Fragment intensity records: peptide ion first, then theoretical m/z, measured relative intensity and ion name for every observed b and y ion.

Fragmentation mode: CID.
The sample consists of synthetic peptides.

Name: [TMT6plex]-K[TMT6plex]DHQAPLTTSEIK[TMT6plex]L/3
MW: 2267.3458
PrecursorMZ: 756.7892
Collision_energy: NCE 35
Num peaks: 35
294.218 7 b1++
351.731 93 b2++
420.261 23 b3++
484.290 93 b4++
489.360 27 y2
510.811 7 y7++
519.808 93 b5++
567.353 7 y8++
568.335 27 b6++
587.428 17 b1
602.444 33 y3
615.879 13 y9++
624.877 100 b7++
651.398 10 y10++
675.401 23 b8++
702.455 43 b2
715.427 13 y11++
725.925 50 b9++
731.486 57 y4
769.441 7 b10++
783.956 10 y12++
818.518 33 y5
833.962 40 b11++
839.514 13 b3
841.470 3 y13++
890.504 23 b12++
919.566 30 y6
967.573 13 b4
1020.614 53 y7
1038.610 30 b5
1069.133 7 b13++
1133.698 7 y8
1230.751 67 y9
1301.788 17 y10
1566.905 17 y12

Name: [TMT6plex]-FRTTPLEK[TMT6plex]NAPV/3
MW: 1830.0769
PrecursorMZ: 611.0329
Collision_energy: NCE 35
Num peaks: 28
215.139 22 y2
267.173 3 b2++
286.176 2 y3
317.697 3 b3++
368.221 5 b4++
377.239 4 b1
400.219 2 y4
416.748 6 b5++
443.763 3 y6++
473.290 12 b6++
500.305 2 y7++
533.340 3 b2
537.811 33 b7++
548.832 3 y8++
599.356 10 y9++
634.387 2 b3
716.440 21 b8++
727.930 2 y11++
735.435 4 b4
757.477 15 y5
773.461 69 b9++
808.980 100 b10++
857.506 2 b11++
886.520 5 y6
945.572 2 b6
999.604 1 y7
1074.615 4 b7
1096.656 4 y8

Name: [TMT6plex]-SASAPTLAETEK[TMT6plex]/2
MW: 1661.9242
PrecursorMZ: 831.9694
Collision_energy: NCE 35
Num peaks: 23
317.202 7 b1
376.276 15 y1
388.239 12 b2
475.271 32 b3
505.318 8 y2
546.308 39 b4
559.319 1 y8++
606.366 25 y3
643.361 2 b5
735.409 13 y4
744.409 11 b6
806.446 23 y5
857.493 12 b7
919.530 9 y6
928.530 14 b8
1020.577 5 y7
1057.573 18 b9
1117.630 100 y8
1158.620 4 b10
1188.667 15 y9
1275.699 17 y10
1287.663 11 b11
1346.736 8 y11

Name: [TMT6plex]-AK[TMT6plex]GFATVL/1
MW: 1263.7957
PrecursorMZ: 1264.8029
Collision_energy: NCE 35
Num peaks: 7
658.465 23 b2
715.487 14 b3
862.555 36 b4
933.592 49 b5
964.603 27 y7
1034.640 73 b6
1133.708 100 b7

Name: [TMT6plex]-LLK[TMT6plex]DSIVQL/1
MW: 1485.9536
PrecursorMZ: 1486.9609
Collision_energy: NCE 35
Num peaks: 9
456.338 1 b2
813.596 21 b3
928.623 100 b4
1015.655 35 b5
1031.630 11 y7
1128.739 78 b6
1144.714 15 y8
1227.808 96 b7
1355.866 87 b8

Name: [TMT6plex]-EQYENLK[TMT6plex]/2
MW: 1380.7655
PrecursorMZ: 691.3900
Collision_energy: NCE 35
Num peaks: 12
359.213 82 b1
376.276 88 y1
487.271 68 b2
489.360 46 y2
603.403 100 y3
650.335 48 b3
732.445 61 y4
779.377 86 b4
893.420 69 b5
895.509 90 y5
1006.504 99 b6
1023.567 69 y6

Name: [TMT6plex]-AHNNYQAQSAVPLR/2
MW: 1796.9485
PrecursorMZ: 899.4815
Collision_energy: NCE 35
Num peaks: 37
301.207 31 b1
385.256 60 y3
385.730 8 y7++
438.266 31 b2
484.324 15 y4
485.277 3 y9++
514.759 8 b7++
552.309 26 b3
555.361 13 y5
566.809 4 y10++
578.788 17 b8++
622.305 17 b9++
623.831 3 y11++
642.393 26 y6
657.823 12 b10++
666.352 36 b4
680.852 3 y12++
707.357 10 b11++
749.381 82 y13++
755.884 10 b12++
770.452 17 y7
812.426 27 b13++
829.415 29 b5
841.489 60 y8
957.474 38 b6
969.548 42 y9
1028.511 26 b7
1132.611 47 y10
1156.570 28 b8
1243.602 6 b9
1246.654 47 y11
1314.639 36 b10
1360.697 69 y12
1413.707 100 b11
1497.756 60 y13
1510.760 4 b12
1623.844 38 b13

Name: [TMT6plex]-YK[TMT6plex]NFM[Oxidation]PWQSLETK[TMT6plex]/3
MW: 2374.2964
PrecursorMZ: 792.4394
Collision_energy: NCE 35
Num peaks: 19
376.276 50 y1
477.323 67 y2
506.305 50 b4++
579.823 83 b5++
606.366 83 y3
609.340 33 y8++
719.450 67 y4
721.389 83 b7++
750.491 17 b2
756.392 33 y10++
785.418 17 b8++
806.482 100 y5
828.934 50 b9++
885.476 50 b10++
934.541 50 y6
949.997 33 b11++
1000.521 17 b12++
1158.638 33 b5
1217.673 67 y8

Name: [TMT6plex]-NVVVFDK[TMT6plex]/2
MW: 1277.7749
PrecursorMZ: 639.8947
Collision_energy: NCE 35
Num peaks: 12
344.213 40 b1
376.276 100 y1
443.282 53 b2
468.292 2 y6++
491.303 15 y2
542.350 66 b3
641.418 17 b4
737.440 51 y4
788.487 12 b5
836.508 49 y5
903.514 71 b6
935.576 18 y6

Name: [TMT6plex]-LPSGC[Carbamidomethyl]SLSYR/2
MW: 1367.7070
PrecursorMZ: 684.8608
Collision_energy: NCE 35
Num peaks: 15
343.254 34 b1
513.737 3 y9++
527.339 2 b3
538.298 1 y4
584.361 1 b4
625.330 1 y5
744.391 2 b5
785.361 1 y6
831.423 3 b6
842.383 2 y7
929.415 3 y8
944.507 4 b7
1026.467 100 y9
1031.539 5 b8
1194.603 3 b9

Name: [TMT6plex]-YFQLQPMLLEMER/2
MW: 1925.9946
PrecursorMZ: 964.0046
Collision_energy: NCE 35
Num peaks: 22
393.234 23 b1
435.202 10 y3
540.302 23 b2
564.245 6 y4
668.361 55 b3
677.329 9 y5
781.445 38 b4
790.413 6 y6
909.503 96 b5
921.453 5 y7
1006.556 2 b6
1018.506 100 y8
1137.596 11 b7
1146.565 36 y9
1250.681 11 b8
1259.649 35 y10
1363.765 8 b9
1387.707 19 y11
1492.807 12 b10
1534.776 29 y12
1623.848 2 b11
1752.890 11 b12

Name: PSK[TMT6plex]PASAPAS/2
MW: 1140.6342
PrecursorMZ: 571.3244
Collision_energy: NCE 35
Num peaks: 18
274.140 50 y3
345.177 8 y4
355.724 2 b5++
399.240 2 b6++
432.209 4 y5
434.758 14 b7++
479.282 7 y8++
483.285 18 b8++
503.246 2 y6
518.803 45 b9++
522.798 6 y9++
542.350 43 b3
600.299 22 y7
639.403 2 b4
710.440 13 b5
797.472 12 b6
868.509 100 b7
957.557 2 y8

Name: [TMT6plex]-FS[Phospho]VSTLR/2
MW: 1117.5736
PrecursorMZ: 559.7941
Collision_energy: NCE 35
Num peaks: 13
175.119 16 y1
288.203 14 y2
371.678 2 y6++
377.239 19 b1
389.251 25 y3
476.283 40 y4
544.237 35 b2
575.351 100 y5
643.305 6 b3
730.337 6 b4
742.349 6 y6
831.385 1 b5
944.469 3 b6